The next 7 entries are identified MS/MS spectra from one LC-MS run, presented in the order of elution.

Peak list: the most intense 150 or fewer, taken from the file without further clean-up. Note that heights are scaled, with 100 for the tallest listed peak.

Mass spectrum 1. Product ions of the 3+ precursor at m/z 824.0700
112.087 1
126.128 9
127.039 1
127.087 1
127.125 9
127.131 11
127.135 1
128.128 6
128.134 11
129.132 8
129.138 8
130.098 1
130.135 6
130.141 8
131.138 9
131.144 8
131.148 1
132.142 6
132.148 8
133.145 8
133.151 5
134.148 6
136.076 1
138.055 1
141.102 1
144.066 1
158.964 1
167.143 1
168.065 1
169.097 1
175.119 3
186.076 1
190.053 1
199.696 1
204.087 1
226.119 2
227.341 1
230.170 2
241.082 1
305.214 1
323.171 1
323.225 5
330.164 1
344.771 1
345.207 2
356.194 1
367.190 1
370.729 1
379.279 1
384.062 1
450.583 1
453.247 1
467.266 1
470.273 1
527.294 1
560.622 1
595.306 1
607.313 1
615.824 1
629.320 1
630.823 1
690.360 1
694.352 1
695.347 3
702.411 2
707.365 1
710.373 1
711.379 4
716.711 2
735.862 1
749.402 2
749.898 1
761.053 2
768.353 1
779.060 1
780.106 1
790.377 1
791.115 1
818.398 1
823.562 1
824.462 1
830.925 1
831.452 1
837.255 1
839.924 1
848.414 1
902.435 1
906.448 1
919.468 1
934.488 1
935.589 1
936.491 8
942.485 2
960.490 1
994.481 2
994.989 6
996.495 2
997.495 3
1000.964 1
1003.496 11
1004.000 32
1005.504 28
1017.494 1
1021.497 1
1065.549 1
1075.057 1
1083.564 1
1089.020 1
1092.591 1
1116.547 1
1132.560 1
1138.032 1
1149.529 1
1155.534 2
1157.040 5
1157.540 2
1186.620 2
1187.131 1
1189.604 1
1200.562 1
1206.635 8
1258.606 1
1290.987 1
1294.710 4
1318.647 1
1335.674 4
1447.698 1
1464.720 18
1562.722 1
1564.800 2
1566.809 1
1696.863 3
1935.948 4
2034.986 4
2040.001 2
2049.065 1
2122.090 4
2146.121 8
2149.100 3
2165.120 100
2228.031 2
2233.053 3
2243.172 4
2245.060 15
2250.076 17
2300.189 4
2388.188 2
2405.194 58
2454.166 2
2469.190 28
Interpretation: [Acetyl]-M[Oxidation]DPGK[TMTpro]DEENRPQPSGPPTR
Certainty: probable
Alternatives: none found
Precursor error: +0.1 ppm; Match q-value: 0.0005
Peak labels:
112.09 → immonium R-17
126.13 → tag reporter
127.13 → tag reporter
127.13 → tag reporter
127.14 → tag reporter
128.13 → tag reporter
128.13 → tag reporter
129.13 → tag reporter
129.14 → tag reporter
130.14 → tag reporter
130.14 → tag reporter
131.14 → tag reporter
131.14 → tag reporter
131.15 → tag reporter
132.14 → tag reporter
132.15 → tag reporter
133.15 → tag reporter
133.15 → tag reporter
134.15 → tag reporter
175.12 → y1
190.05 → b1
241.08 → b2-64
305.21 → intact tag
356.19 → y7^2
453.25 → y4-17
470.27 → y4
527.29 → y5
595.31 → y11-17^2
690.36 → y16^3
694.35 → y7-17
711.38 → y7
761.05 → y18^3
790.38 → y14^2
818.40 → precursor-17^3
919.47 → y9-17
936.49 → y9
942.49 → b6-64
1000.96 → b15^2
1075.06 → y17-17^2
1083.56 → y17^2
1089.02 → b17-18^2
1092.59 → y10
1132.56 → y18-17^2
1189.60 → y11-17
1206.64 → y11
1318.65 → y12-17
1335.67 → y12
1447.70 → y13-17
1464.72 → y13
1562.72 → y14-17
2149.10 → y17-17

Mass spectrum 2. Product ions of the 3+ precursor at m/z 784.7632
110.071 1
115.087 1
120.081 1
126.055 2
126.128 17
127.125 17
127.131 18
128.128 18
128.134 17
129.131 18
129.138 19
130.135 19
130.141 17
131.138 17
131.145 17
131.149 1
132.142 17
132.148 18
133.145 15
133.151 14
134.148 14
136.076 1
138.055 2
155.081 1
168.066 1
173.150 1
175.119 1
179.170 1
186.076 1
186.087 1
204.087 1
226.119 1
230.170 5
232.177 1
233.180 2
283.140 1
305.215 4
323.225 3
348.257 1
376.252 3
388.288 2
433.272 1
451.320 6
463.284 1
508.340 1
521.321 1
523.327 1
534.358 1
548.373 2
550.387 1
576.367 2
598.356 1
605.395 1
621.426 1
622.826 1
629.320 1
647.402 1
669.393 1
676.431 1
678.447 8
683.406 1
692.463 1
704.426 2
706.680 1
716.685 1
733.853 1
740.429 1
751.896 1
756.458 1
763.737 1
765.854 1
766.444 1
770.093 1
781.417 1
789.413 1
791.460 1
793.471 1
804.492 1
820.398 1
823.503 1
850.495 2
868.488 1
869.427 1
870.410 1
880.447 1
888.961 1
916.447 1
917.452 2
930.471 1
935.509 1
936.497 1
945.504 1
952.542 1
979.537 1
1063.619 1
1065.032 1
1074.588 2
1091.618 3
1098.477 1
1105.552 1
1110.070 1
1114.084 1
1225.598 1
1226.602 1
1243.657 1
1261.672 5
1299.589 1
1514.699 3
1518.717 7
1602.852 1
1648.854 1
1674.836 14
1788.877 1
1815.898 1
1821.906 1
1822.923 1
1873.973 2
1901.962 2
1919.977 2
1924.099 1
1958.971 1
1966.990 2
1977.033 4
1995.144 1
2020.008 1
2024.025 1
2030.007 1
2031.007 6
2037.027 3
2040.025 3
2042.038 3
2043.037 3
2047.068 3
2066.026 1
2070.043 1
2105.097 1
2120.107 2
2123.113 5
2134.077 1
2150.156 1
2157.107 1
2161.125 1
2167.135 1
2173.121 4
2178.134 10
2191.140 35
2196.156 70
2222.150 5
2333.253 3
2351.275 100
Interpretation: [TMTpro]-ASLQSGSRPGQEGDGGLK[TMTpro]
Certainty: secure
Alternatives: none found
Precursor error: -0.5 ppm; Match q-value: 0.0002
Peak labels:
126.13 → tag reporter
127.13 → tag reporter
127.13 → tag reporter
128.13 → tag reporter
128.13 → tag reporter
129.13 → tag reporter
129.14 → tag reporter
130.14 → tag reporter
130.14 → tag reporter
131.14 → tag reporter
131.15 → tag reporter
131.15 → tag reporter
132.14 → tag reporter
132.15 → tag reporter
133.15 → tag reporter
133.15 → tag reporter
134.15 → tag reporter
305.22 → intact tag
348.26 → a1
376.25 → b1
451.32 → y1
463.28 → b2
548.37 → a3
576.37 → b3
621.43 → y3
622.83 → y10-17^2
676.43 → a4
678.45 → y4
704.43 → b4
751.90 → b12^2
781.42 → y13^2
791.46 → b5
793.47 → y5
850.50 → y6
880.45 → y15-17^2
888.96 → y15^2
935.51 → b7
936.50 → y16-18^2
945.50 → y16^2
979.54 → y7
1063.62 → a8
1074.59 → b8-17
1091.62 → b8
1243.66 → y10-18
1261.67 → y10
1648.85 → y14
1674.84 → b14
1788.88 → b16
1873.97 → a17
1901.96 → b17
1977.03 → y17

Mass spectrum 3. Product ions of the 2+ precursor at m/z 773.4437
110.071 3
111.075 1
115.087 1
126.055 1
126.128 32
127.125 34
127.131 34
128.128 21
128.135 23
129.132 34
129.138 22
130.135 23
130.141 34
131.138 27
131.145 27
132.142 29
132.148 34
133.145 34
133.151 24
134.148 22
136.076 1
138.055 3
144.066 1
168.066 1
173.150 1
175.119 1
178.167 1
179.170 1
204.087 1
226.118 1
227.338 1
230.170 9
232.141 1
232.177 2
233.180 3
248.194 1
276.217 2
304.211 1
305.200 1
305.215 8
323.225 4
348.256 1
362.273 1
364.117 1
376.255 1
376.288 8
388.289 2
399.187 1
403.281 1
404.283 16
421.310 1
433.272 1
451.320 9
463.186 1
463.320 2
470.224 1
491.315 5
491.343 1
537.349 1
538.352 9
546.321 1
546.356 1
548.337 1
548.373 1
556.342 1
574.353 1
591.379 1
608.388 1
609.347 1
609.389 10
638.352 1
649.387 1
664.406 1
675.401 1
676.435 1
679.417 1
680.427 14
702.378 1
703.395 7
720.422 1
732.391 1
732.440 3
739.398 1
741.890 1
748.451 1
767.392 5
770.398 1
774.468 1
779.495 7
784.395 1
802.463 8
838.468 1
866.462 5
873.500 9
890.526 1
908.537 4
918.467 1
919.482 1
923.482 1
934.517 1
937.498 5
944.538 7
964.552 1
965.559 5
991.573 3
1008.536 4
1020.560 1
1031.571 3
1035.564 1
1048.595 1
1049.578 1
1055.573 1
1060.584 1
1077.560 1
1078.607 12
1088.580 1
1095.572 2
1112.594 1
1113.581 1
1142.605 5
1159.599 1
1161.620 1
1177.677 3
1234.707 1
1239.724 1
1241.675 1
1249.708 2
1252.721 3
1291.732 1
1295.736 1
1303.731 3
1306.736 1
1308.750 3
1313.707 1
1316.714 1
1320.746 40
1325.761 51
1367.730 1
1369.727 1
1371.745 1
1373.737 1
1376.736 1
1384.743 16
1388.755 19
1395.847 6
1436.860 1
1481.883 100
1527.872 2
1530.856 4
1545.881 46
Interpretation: [TMTpro]-VSM[Oxidation]EVAASK[TMTpro]
Certainty: secure
Alternatives: none found
Precursor error: -0.1 ppm; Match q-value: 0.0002
Peak labels:
126.13 → tag reporter
127.13 → tag reporter
127.13 → tag reporter
128.13 → tag reporter
128.14 → tag reporter
129.13 → tag reporter
129.14 → tag reporter
130.14 → tag reporter
130.14 → tag reporter
131.14 → tag reporter
131.15 → tag reporter
132.14 → tag reporter
132.15 → tag reporter
133.15 → tag reporter
133.15 → tag reporter
134.15 → tag reporter
305.22 → intact tag
364.12 → internal SM[Oxidation]E
376.29 → a1
404.28 → b1
451.32 → y1
463.19 → internal SM[Oxidation]EV
463.32 → a2
491.32 → b2
538.35 → y2
574.35 → b3-64
591.38 → y3-18
609.39 → y3
638.35 → b3
680.43 → y4
703.40 → b4-64
739.40 → a4
767.39 → b4
779.50 → y5
802.46 → b5-64
838.47 → a5
866.46 → b5
873.50 → b6-64
890.53 → y6-18
908.54 → y6
937.50 → b6
944.54 → b7-64
991.57 → y7-64
1008.54 → b7
1031.57 → b8-64
1055.57 → y7
1077.56 → b8-18
1078.61 → y8-64
1095.57 → b8
1142.61 → y8
1545.88 → precursor

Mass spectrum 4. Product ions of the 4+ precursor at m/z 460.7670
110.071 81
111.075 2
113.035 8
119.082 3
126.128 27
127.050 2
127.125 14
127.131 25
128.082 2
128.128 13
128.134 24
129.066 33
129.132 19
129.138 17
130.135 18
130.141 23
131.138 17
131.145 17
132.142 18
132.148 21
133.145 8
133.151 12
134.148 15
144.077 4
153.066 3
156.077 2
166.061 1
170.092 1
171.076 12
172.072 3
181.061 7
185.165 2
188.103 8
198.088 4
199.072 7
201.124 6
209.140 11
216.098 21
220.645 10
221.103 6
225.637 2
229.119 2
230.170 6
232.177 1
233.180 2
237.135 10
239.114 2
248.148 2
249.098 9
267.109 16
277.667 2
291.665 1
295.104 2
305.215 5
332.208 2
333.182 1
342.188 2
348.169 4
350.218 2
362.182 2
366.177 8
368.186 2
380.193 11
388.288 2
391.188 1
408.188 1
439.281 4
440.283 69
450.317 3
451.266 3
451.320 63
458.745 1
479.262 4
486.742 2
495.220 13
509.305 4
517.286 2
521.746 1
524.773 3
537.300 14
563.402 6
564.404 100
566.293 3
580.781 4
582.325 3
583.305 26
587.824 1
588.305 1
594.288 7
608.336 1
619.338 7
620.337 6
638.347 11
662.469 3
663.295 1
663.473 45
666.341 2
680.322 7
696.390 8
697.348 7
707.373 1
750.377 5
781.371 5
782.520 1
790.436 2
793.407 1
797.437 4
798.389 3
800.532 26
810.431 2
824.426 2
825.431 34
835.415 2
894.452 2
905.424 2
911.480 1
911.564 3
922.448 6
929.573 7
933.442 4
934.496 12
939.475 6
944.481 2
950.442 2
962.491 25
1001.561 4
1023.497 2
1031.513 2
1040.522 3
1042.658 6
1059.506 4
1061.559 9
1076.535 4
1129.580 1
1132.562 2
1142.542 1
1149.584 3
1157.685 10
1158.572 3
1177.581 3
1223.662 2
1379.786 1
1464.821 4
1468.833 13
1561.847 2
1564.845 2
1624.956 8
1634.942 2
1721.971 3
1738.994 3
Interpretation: [TMTpro]-TNYDIEHVIK[TMTpro]
Certainty: secure
Alternatives: none found
Precursor error: +0.1 ppm; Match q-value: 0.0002
Peak labels:
110.07 → immonium H
111.08 → immonium H iso1
126.13 → tag reporter
127.13 → tag reporter
127.13 → tag reporter
128.13 → tag reporter
128.13 → tag reporter
129.13 → tag reporter
129.14 → tag reporter
130.14 → tag reporter
130.14 → tag reporter
131.14 → tag reporter
131.15 → tag reporter
132.14 → tag reporter
132.15 → tag reporter
133.15 → tag reporter
133.15 → tag reporter
134.15 → tag reporter
305.22 → intact tag
348.17 → internal EHV-18
350.22 → internal HVI
362.18 → internal IEH-18
366.18 → internal EHV
380.19 → internal IEH
451.32 → y1
479.26 → internal IEHV
495.22 → internal DIEH
564.40 → y2
580.78 → b7-17^2
663.47 → y3
666.34 → b3-17
781.37 → b4-17
782.52 → y4-18
798.39 → b4
800.53 → y4
894.45 → b5-17
911.48 → b5
911.56 → y5-18
929.57 → y5
1023.50 → b6-17
1040.52 → b6
1042.66 → y6
1149.58 → a7
1157.69 → y7
1177.58 → b7

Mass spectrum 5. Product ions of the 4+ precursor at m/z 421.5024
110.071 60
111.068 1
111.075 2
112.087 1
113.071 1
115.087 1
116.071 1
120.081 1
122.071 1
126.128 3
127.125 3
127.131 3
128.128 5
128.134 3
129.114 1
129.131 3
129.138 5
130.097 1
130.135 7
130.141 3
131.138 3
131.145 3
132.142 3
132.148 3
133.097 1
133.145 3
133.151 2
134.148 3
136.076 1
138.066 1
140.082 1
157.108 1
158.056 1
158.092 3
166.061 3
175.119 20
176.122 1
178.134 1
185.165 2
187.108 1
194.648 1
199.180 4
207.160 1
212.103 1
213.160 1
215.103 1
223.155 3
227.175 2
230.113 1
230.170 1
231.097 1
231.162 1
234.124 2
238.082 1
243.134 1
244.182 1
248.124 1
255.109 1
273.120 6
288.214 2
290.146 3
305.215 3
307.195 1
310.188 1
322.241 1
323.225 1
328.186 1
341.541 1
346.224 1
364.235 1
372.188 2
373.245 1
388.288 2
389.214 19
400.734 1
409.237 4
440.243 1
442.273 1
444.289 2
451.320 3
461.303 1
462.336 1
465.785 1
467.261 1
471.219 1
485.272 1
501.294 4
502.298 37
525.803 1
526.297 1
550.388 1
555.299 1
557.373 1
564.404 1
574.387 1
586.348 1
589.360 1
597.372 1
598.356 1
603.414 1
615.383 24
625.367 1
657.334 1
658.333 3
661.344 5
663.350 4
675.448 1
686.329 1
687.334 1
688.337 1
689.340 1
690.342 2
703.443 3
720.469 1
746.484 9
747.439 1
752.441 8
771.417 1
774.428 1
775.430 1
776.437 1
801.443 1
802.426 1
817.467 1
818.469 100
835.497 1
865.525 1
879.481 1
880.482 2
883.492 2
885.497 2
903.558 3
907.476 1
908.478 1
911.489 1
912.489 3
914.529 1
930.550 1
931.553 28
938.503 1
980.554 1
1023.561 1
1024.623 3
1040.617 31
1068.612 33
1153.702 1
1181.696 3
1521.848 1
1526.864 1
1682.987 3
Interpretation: [TMTpro]-RIEDIHLLVDR
Certainty: secure
Alternatives: none found
Precursor error: +0.3 ppm; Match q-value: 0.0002
Peak labels:
110.07 → immonium H
111.08 → immonium H iso1
112.09 → immonium R-17
126.13 → tag reporter
127.13 → tag reporter
127.13 → tag reporter
128.13 → tag reporter
128.13 → tag reporter
129.11 → immonium R
129.13 → tag reporter
129.14 → tag reporter
130.14 → tag reporter
130.14 → tag reporter
131.14 → tag reporter
131.15 → tag reporter
132.14 → tag reporter
132.15 → tag reporter
133.15 → tag reporter
133.15 → tag reporter
134.15 → tag reporter
157.11 → y1-18
158.09 → y1-17
175.12 → y1
176.12 → y1 iso1
185.17 → internal LV-28
187.11 → internal VD-28
199.18 → internal LL-28
213.16 → internal LV
215.10 → internal VD
227.18 → internal LL
231.16 → b1^2
243.13 → internal IE
273.12 → y2-17
290.15 → y2
305.22 → intact tag
328.19 → internal LVD
364.24 → internal IHL
372.19 → y3-17
389.21 → y3
400.73 → b4-18^2
485.27 → y4-17
502.30 → y4
525.80 → b6-18^2
526.30 → b6-17^2
555.30 → y9^2
557.37 → b2-17
597.37 → y5-18
598.36 → y5-17
615.38 → y5
675.45 → a3
703.44 → b3
752.44 → y6
801.44 → b4-17
818.47 → b4
865.53 → y7
903.56 → a5
914.53 → b5-17
931.55 → b5
980.55 → y8
1040.62 → a6
1068.61 → b6
1153.70 → a7
1181.70 → b7
1682.99 → precursor

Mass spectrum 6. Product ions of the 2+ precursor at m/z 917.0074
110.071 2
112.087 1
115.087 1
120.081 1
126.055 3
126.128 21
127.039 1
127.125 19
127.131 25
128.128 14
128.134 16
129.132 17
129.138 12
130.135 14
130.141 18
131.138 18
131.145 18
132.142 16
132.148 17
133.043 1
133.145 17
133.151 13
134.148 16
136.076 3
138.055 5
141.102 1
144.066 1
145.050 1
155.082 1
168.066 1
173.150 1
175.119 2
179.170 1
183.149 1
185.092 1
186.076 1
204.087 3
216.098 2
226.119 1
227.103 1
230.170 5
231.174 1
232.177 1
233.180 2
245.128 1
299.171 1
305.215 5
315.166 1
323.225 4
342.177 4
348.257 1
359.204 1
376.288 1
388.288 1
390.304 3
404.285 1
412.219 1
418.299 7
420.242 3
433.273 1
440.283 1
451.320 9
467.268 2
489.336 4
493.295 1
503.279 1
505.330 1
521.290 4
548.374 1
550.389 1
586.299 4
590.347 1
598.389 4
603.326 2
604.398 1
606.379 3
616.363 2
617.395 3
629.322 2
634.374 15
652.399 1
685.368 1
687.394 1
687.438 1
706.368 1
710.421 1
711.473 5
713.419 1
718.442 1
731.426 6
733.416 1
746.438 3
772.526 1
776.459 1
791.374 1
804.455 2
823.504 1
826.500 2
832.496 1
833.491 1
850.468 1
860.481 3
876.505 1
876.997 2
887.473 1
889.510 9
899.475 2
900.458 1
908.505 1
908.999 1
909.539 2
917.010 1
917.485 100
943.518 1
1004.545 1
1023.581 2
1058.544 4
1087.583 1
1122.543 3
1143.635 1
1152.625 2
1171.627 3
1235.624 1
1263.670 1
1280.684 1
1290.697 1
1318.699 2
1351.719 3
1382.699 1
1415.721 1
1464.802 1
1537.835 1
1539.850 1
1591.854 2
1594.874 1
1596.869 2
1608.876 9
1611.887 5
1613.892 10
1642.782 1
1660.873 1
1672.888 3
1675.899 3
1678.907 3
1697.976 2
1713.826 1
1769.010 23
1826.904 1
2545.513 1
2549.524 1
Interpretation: [TMTpro]-LAQENM[Oxidation]DLFK[TMTpro]
Certainty: secure
Alternatives: none found
Precursor error: +0.2 ppm; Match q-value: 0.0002
Peak labels:
120.08 → immonium F
126.13 → tag reporter
127.13 → tag reporter
127.13 → tag reporter
128.13 → tag reporter
128.13 → tag reporter
129.13 → tag reporter
129.14 → tag reporter
130.14 → tag reporter
130.14 → tag reporter
131.14 → tag reporter
131.15 → tag reporter
132.14 → tag reporter
132.15 → tag reporter
133.15 → tag reporter
133.15 → tag reporter
134.15 → tag reporter
305.22 → intact tag
390.30 → a1
418.30 → b1
451.32 → y1
489.34 → b2
598.39 → y2
617.40 → b3
711.47 → y3
718.44 → a4
746.44 → b4
826.50 → y4
860.48 → b5
909.54 → y5-64
917.01 → precursor^2
943.52 → b6-64
1023.58 → y6-64
1058.54 → b7-64
1087.58 → y6
1122.54 → b7
1152.63 → y7-64
1171.63 → b8-64
1235.62 → b8
1280.68 → y8-64
1318.70 → b9-64
1351.72 → y9-64
1382.70 → b9
1415.72 → y9

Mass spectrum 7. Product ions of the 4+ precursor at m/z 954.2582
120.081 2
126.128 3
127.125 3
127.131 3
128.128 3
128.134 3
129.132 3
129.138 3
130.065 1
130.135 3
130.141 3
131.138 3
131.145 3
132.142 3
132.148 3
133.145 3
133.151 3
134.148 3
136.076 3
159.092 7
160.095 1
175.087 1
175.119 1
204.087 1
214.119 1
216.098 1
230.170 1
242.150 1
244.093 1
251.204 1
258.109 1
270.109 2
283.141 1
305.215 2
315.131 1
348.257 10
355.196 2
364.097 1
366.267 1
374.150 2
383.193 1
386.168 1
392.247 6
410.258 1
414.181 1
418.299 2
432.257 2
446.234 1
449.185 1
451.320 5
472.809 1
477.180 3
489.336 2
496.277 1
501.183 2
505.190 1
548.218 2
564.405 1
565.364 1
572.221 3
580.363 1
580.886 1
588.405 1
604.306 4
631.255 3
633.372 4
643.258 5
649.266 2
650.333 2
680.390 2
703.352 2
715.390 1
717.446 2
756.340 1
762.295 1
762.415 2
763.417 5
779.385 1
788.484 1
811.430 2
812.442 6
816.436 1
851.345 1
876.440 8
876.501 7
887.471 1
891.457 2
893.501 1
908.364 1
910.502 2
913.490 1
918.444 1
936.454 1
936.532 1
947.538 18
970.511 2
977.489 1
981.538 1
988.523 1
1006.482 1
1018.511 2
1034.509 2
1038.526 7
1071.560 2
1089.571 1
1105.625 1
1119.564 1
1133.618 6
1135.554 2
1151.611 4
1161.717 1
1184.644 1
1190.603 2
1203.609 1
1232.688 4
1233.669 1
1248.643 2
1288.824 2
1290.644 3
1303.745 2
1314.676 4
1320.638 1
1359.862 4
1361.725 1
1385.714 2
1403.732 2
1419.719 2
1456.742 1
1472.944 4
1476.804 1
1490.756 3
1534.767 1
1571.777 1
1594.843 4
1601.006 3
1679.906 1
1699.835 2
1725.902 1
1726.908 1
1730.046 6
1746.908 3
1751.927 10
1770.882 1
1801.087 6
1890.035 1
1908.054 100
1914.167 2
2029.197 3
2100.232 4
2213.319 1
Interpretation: [TMTpro]-TEDLIAWVSQFVTLYPGDILLTGTPPGVGM[Oxidation]FR
Certainty: probable
Alternatives: none found
Precursor error: +0.3 ppm; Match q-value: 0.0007
Peak labels:
120.08 → immonium F
126.13 → tag reporter
127.13 → tag reporter
127.13 → tag reporter
128.13 → tag reporter
128.13 → tag reporter
129.13 → tag reporter
129.14 → tag reporter
130.14 → tag reporter
130.14 → tag reporter
131.14 → tag reporter
131.15 → tag reporter
132.14 → tag reporter
132.15 → tag reporter
133.15 → tag reporter
133.15 → tag reporter
134.15 → tag reporter
136.08 → immonium Y
159.09 → immonium W
160.10 → immonium W iso1
175.12 → y1
214.12 → internal GVG
216.10 → internal SQ
270.11 → internal PGD
305.22 → intact tag
383.19 → internal PGDI
496.28 → internal PGDIL
650.33 → b3
715.39 → y7-64
763.42 → b4
779.39 → y7
812.44 → y8-64
876.44 → y8
876.50 → b5
913.49 → y9-64
947.54 → b6
970.51 → y10-64
977.49 → y9
1034.51 → y10
1071.56 → y11-64
1105.63 → a7
1133.62 → b7
1135.55 → y11
1184.64 → y12-64
1232.69 → b8
1248.64 → y12
1361.73 → y13
1594.84 → b11
1679.91 → y17-64
1725.90 → y17-18
1726.91 → y17-18 iso1
1890.04 → b14-18
1908.05 → b14

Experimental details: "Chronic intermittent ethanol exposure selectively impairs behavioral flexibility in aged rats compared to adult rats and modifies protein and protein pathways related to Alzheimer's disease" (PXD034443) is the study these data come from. The sample is from Rattus norvegicus. Sample details: material: hippocampus; time: young adult (8 weeks old at start); tmt mix: ethanol gavage and water gavage rats; fraction: 2. Digestion was done with trypsin. Which instrument? Q Exactive HF.